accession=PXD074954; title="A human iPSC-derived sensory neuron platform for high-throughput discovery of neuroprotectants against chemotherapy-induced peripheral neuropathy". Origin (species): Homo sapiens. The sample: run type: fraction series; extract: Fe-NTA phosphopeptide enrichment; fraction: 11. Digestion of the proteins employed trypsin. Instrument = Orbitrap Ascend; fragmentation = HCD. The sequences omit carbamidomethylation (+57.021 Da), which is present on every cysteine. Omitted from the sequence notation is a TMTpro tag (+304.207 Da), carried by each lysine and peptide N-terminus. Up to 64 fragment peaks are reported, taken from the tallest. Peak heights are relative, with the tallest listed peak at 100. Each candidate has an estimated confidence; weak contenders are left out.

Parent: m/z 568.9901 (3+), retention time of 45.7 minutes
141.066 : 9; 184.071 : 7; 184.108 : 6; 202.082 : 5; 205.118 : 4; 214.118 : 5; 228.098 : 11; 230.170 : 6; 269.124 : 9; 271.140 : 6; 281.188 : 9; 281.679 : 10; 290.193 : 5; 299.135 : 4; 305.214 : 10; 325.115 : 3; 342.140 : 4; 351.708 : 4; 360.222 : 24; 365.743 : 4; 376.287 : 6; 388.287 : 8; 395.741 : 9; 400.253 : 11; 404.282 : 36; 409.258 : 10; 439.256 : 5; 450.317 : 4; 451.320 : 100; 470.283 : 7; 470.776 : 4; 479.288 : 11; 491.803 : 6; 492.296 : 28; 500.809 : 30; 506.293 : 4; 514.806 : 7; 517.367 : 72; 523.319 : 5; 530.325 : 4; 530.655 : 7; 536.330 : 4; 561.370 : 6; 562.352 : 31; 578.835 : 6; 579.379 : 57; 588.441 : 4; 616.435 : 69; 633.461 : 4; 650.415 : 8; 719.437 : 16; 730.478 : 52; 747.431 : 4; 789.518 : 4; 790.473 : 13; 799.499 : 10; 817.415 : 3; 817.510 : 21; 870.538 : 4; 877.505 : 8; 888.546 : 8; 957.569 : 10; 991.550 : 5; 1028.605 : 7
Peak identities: 451.320 y1; 579.379 y2; 290.193 y2++; 650.415 y3; 817.415 y4; 404.282 b1; 517.367 b2; 616.435 b3; 730.478 b4; 817.510 b5; 888.546 b6; 561.370 y2-H2O; 562.352 y2-NH3; 281.679 y2-NH3++; 719.437 y4-H3PO4; 360.222 y4-H3PO4++; 790.473 y5-H3PO4; 395.741 y5-H3PO4++; 877.505 y6-H3PO4; 439.256 y6-H3PO4++; 991.550 y7-H3PO4; 799.499 b5-H2O; 870.538 b6-H2O; 957.569 b7-H3PO4; 1028.605 b8-H3PO4; 376.287 a1; 588.441 a3; 789.518 a5; 536.330 parent-H3PO4+++; 184.071 internal-NS-H2O; 202.082 internal-NS; 214.118 internal-VN; 305.214 cleaved tag
Proposed peptide: VLVNSAS[+79.9663]AQK
ID confidence: high
Modified residues: phosphorylation on S7
Calculated mass: 1703.9468 Da
Precursor mass error: +1.0 ppm
Intensity explained: 73%
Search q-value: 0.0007
Protein match: CLIP-associating protein 2 (CLASP2, O75122)
Residues: 483-492
Taxon: Homo sapiens
Observed mass: 1703.948 Da
Order not shown by the fragments: none